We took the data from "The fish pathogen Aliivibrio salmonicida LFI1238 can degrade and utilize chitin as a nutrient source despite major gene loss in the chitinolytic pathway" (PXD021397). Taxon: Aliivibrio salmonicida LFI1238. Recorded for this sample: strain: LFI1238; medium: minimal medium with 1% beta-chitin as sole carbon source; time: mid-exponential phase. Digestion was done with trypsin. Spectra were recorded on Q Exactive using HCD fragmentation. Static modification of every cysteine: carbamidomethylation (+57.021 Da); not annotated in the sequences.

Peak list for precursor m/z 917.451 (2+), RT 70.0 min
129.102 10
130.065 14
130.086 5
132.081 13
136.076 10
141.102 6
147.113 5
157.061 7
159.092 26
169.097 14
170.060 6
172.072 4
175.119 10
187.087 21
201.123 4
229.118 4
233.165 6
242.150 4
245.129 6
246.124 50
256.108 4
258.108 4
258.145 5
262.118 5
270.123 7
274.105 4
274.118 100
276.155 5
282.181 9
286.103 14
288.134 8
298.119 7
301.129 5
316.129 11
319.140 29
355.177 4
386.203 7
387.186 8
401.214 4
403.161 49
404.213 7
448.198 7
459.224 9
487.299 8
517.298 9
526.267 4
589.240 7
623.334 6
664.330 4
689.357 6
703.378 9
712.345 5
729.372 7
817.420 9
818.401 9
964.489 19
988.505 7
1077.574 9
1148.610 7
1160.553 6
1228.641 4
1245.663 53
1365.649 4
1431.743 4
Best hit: SWEWPAIFNWLQEK, 99%
Modified residues: none
Elemental formula: C90H120N20O22
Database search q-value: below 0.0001
Protein match: Phosphoribosylformylglycinamidine cyclo-ligase (purM, B6EJU3)
Location: 273-286
Taxon: Aliivibrio salmonicida
Precursor neutral mass: 1832.887 Da
Order taken from the database: S1-W2
Ion assignments: 274.118: b2, 1245.663: y10, 246.124: a2, 403.161: b3, 159.092: imm. W, 964.489: y7, 169.097: int. PA, 316.129: int. WE, 129.102: y1-H2O, 703.378: y5, 282.181: int. PAI, 1077.574: y8, 517.298: y4, 817.420: y6, 387.186: y3-NH3, 288.134: int. WE-CO, 589.240: b4, 386.203: y3-H2O, 298.119: int. WE-H2O, 1148.610: y9, 729.372: int. PAIFNW, 404.213: y3, 448.198: int. FNW, 623.334: y10²⁺, 141.102: int. PA-CO, 147.113: y1, 276.155: y2, 130.086: y1-NH3, 262.118: int. FN, 301.129: int. NW, 258.145: y2-H2O, 1431.743: y11, 1228.641: y10-NH3, 355.177: int. WPA, 256.108: b2-H2O, 242.150: int. LQ, 258.108: int. QE